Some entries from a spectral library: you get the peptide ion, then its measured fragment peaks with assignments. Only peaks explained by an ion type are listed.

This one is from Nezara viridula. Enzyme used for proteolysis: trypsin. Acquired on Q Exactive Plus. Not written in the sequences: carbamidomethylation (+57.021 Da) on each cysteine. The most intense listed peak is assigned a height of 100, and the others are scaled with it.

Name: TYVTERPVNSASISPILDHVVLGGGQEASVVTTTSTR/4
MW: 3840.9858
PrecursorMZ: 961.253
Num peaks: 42
265.12 14 b2
276.17 3 y2
300.13 3 int. GGGQ
363.20 8 y3
364.19 4 b3
464.25 13 y4
565.29 27 y5
609.81 4 b11²⁺
644.32 14 b12-H2O²⁺
653.32 7 b12²⁺
666.34 73 y6
700.86 7 b13-H2O²⁺
744.38 5 b14-H2O²⁺
750.38 4 b6
753.38 10 b14²⁺
765.41 100 y7
864.48 24 y8
940.83 8 b27³⁺
951.51 45 y9
1022.55 22 y10
1041.04 7 b19²⁺
1090.57 10 b20²⁺
1140.10 32 b21²⁺
1151.59 10 y11
1160.61 7 b34³⁺
1169.12 6 y23²⁺
1187.63 5 b22-H2O²⁺
1196.65 36 b22²⁺
1212.63 4 y24²⁺
1218.61 7 b11
1253.67 7 b24²⁺
1282.18 7 b25²⁺
1287.63 7 b12-H2O
1305.64 7 b12
1346.22 12 b26²⁺
1410.72 7 b27²⁺
1418.72 10 b13
1446.24 5 b28²⁺
1450.72 4 y15
1480.77 12 b29-H2O²⁺
1489.76 4 b29²⁺
1505.75 11 b14
Probability correct: 0.99